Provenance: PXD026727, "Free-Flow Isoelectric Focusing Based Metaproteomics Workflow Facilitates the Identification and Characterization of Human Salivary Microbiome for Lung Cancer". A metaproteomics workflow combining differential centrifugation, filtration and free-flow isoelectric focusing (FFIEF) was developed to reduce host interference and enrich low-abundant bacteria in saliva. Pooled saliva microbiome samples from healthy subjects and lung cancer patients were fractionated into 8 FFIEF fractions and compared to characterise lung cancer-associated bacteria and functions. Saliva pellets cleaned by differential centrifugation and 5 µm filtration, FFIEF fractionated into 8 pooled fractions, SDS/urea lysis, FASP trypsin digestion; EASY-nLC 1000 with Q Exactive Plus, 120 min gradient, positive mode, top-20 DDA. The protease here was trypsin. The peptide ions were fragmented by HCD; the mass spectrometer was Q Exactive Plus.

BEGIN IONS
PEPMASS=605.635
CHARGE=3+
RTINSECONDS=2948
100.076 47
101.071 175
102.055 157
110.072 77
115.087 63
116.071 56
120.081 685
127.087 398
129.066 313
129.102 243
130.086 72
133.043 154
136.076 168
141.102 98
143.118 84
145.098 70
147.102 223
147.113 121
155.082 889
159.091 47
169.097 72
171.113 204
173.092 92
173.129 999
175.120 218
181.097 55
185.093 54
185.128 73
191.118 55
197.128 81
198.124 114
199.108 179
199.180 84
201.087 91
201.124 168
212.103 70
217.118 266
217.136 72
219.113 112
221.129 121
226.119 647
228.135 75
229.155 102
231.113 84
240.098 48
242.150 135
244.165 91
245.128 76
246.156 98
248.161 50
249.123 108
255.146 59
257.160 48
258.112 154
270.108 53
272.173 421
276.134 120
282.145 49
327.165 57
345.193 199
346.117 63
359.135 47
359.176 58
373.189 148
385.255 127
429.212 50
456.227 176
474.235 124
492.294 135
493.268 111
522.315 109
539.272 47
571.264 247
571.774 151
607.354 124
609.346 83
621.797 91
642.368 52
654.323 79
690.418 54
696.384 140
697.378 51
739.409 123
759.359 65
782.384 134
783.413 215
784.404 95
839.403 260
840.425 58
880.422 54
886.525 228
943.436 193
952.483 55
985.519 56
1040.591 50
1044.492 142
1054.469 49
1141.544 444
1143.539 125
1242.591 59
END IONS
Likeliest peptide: SLPGAFTPTC[Carbamidomethyl]SSSHLPR
Conf.: 0.99
PTMs: carbamidomethylation on C10
Elemental formula: C78H123N23O25S
Explained intensity: 39%
Backbone bonds with an ion: 13 of 16
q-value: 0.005
Observed mass: 1813.883 Da
Termini: one end was not made by the enzyme
Order not fixed by the main ion series: S1-L2, G4-F6
Ion assignments: 173.129 a2; 120.081 Imm-F; 226.119 int(PGA); 1141.544 y10; 272.173 y2; 175.120 y1; 783.413 y7; 943.436 y8; 201.124 b2; 133.043 Imm-C(cam); 373.189 int(PGAF); 1044.492 y9; 696.384 y6; 385.255 y3; 474.235 int(PGAFT); 276.134 int(GAF); 522.315 y4; 784.404 y7+i; 621.797 y11^2; 609.346 y5; 110.072 Imm-H; 759.359 y14^2; 255.146 y2-17; 1242.591 y11; 697.378 y6+i; 359.135 int(PTC[Carbamidomethyl])